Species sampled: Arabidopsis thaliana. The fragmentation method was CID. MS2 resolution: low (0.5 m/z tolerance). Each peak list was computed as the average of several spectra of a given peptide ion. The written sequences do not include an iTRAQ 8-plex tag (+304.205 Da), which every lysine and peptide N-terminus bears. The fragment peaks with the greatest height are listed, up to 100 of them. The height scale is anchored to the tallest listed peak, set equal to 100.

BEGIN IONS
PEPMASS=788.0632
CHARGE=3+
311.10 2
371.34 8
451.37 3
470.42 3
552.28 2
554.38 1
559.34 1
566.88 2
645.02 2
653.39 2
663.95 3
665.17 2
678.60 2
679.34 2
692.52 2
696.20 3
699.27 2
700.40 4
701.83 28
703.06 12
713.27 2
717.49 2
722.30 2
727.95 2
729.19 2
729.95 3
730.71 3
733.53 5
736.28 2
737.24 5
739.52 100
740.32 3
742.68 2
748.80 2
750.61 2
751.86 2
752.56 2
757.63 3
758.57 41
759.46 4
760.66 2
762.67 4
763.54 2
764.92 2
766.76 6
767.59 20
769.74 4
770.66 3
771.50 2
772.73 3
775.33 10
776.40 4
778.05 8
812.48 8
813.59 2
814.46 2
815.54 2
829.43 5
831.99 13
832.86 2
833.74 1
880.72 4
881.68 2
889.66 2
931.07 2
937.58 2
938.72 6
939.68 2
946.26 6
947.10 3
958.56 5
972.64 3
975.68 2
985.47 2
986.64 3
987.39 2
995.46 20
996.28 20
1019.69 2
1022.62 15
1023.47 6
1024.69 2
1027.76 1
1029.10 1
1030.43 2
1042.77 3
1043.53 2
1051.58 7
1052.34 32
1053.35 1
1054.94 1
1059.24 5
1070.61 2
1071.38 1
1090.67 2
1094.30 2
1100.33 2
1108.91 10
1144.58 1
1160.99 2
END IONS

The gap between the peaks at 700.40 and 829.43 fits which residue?
Difference 129.03, in line with glutamate (E) (residue mass 129.04).

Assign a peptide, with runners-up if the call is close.
1) VDRPADEM[Oxidation]AVEEPTEIIGA, probability 0.98

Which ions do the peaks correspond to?
653.39 [b9++] | 700.40 [y7+] | 758.57 [b11-H2O++] | 767.59 [b11++] | 812.48 [y8-NH3+] | 813.59 [y8-NH3+ 13C] | 829.43 [y8+] | 831.99 [b12++] | 995.46 [b15++] | 1052.34 [b16++] | 1108.91 [b17++]

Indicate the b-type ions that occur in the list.
b9, b11, b12, b15, b16 and b17.

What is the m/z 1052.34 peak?
At m/z 1052.34 the ion is b16++, which denotes the first 16 residues (VDRPADEMAVEEPTEI), charge 2+.

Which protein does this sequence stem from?
Small ribosomal subunit protein eS1z (RPS3AA, Q9CAV0), residues 244 to 262.

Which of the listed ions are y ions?
y7 and y8.